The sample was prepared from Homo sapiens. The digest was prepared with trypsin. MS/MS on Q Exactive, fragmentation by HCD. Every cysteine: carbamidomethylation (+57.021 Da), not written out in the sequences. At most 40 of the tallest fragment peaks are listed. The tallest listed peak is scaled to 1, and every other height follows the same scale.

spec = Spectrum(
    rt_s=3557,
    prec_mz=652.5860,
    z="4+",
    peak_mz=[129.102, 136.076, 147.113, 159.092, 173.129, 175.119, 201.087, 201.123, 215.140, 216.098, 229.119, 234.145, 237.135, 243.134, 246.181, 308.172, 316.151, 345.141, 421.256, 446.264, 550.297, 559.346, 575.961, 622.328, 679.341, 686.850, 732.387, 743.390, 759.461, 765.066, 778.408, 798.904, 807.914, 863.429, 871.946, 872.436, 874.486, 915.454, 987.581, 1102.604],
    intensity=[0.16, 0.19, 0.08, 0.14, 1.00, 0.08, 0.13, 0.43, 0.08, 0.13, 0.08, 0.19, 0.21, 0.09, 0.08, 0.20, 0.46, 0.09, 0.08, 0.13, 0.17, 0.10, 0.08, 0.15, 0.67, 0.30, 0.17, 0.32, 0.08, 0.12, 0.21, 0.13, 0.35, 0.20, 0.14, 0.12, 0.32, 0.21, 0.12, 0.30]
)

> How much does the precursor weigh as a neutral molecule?
Take the m/z, subtract 1.00728, multiply what remains by 4, and you get 2606.315 Da.

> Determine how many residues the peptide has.
Residues: 22.

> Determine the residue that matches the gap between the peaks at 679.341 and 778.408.
A difference of 99.067 is observed; it matches valine (V), residue mass 99.068.

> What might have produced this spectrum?
1) VHALEQ[Deamidated]VSQELETQ[Deamidated]LRMHLESK (98%)

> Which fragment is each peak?
129.102 = y1-H2O, 147.113 = y1, 201.123 = internal-Q[Deamidated]V-CO, 215.140 = internal-LE-CO, 216.098 = internal-SQ, 229.119 = internal-Q[Deamidated]V, 234.145 = y2, 237.135 = b2, 243.134 = internal-LE, 308.172 = b3, 316.151 = internal-Q[Deamidated]VS, 345.141 = internal-SQE, 421.256 = b4, 550.297 = b5, 622.328 = y10^2+, 679.341 = b6, 686.850 = y11^2+, 743.390 = y12^2+, 778.408 = b7, 798.904 = y13-H2O^2+, 807.914 = y13^2+, 863.429 = y14-NH3^2+, 871.946 = y14^2+, 915.454 = y15^2+

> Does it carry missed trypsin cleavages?
The missed-cleavage count is 1, with no cut after R16.

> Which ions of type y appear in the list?
y1, y2, y10, y11, y12, y13, y14 and y15.

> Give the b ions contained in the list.
b2, b3, b4, b5, b6 and b7.